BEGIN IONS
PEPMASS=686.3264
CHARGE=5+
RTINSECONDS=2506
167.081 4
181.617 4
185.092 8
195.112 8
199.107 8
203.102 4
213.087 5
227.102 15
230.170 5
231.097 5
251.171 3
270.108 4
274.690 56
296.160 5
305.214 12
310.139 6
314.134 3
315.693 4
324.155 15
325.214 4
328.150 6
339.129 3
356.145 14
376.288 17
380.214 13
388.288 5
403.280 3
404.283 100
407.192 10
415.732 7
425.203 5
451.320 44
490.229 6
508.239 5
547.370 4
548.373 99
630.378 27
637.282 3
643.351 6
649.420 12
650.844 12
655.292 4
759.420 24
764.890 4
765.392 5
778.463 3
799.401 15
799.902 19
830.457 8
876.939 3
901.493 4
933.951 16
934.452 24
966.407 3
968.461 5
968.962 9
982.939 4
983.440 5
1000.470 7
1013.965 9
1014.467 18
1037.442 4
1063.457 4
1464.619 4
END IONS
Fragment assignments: 185.092 int(TT-H2O) | 195.112 int(PP) | 199.107 int(TP) | 203.102 int(TT) | 213.087 int(ET-H2O) | 227.102 int(PE) | 231.097 int(ET) | 270.108 int(PGD) | 274.690 y2^2 | 305.214 tag ion | 310.139 int(PET-H2O) | 324.155 int(PPE) | 325.214 y3^2 | 328.150 int(PET) | 356.145 int(PEE) | 376.288 a1 | 404.283 b1 | 425.203 int(PPET) | 451.320 y1 | 548.373 y2 | 630.378 b3 | 643.351 y9-H2O^2 | 649.420 y3 | 650.844 b9^2 | 655.292 int(PPETTE) | 759.420 b4 | 764.890 b11^2 | 765.392 b11^2 iso1 | 778.463 y4 | 799.401 b12-H3PO4^2 | 799.902 b12-H3PO4^2 iso1 | 830.457 b5 | 901.493 b6 | 933.951 b15-H3PO4^2 | 934.452 b15-H3PO4^2 iso1 | 982.939 b15^2 | 983.440 b15^2 iso1 | 1013.965 b16-H3PO4^2 | 1014.467 b16-H3PO4^2 iso1
First choice: [TMTpro]-VPEEAAQDRPMS[Phospho]PGDC[Carbamidomethyl]PPETTETPK[TMTpro] 99%
PTMs: a TMTpro tag on the N-terminus, phosphorylation on S12, carbamidomethylation on C16 and a TMTpro tag on K25 | Molecular formula: C129[13C]14H230N33[15N]4O53PS2 | Calculated monoisotopic mass: 3426.5970 Da | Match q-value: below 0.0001 | Measured neutral mass: 3426.596 Da | Order not shown by the fragments: P2-E3, Q7-R9, P10-M11, S12-D15, C16-T21

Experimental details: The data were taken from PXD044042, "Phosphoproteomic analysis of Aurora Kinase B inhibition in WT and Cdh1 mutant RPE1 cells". Sample from Homo sapiens. Conditions of this sample: strain: RPE1; material: cells; tmt mix: wild type and Cdh1 mutant, barasertib and untreated. Digestion of the proteins employed trypsin. Fragmentation: HCD; instrument: Orbitrap Eclipse.